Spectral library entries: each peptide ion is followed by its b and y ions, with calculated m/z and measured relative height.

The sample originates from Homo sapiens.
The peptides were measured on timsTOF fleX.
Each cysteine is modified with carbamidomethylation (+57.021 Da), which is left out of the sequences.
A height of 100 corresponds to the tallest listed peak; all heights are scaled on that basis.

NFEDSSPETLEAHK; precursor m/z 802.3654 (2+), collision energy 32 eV
262.119	72	b2
391.161	100	b3
484.251	74	y4
506.188	50	b4
593.220	51	b5
597.336	75	y5
680.252	29	b6
698.383	49	y6
924.479	58	y8
1011.511	18	y9
1098.543	49	y10
1213.570	17	y11
1342.612	9	y12

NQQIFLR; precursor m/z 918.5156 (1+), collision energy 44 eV
243.109	80	b2
371.167	84	b3
484.251	100	b4
548.355	44	y4
676.414	24	y5

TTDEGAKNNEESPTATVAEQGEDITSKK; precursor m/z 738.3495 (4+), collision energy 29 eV
318.130	57	b3
447.172	100	b4
575.231	56	b6
576.372	33	y5
738.881	58	y14^2
789.404	60	y15^2
837.931	87	y16^2
881.447	22	y17^2
931.412	50	b9
945.968	51	y18^2
1067.511	52	y20^2
1189.497	55	b11
1205.601	62	y11
1276.529	35	b12
1304.669	19	y12

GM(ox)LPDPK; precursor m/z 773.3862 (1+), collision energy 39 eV
244.166	58	y2
318.148	100	b3
456.245	84	y4
530.228	38	b5
569.329	45	y5
627.281	50	b6

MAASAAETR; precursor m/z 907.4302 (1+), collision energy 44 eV
361.154	14	b4
432.191	62	b5
476.246	100	y4
503.228	47	b6
547.283	29	y5
632.271	32	b7
634.315	9	y6

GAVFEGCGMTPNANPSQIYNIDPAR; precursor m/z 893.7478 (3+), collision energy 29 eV
458.236	57	y4
561.267	29	b6
637.330	52	y11^2
694.352	19	y12^2
729.870	100	y13^2
835.418	45	y15^2
848.426	45	y7
909.359	31	b9
961.510	38	y8
979.973	60	y18^2
1010.407	11	b10
1406.583	29	b14

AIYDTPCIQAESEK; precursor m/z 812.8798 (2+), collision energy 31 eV
276.155	66	y2
348.192	58	b3
363.187	71	y3
463.219	47	b4
492.230	69	y4
563.267	78	y5
564.266	80	b5
691.326	68	y6
821.350	36	b7
934.434	19	b8
964.440	26	y8
1061.493	100	y9
1062.492	75	b9
1133.530	36	b10
1162.541	45	y10
1277.568	9	y11

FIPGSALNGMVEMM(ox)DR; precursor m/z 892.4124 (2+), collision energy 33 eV
686.387	71	b7
697.264	56	y5
800.430	77	b8
984.395	52	y8
988.492	100	b10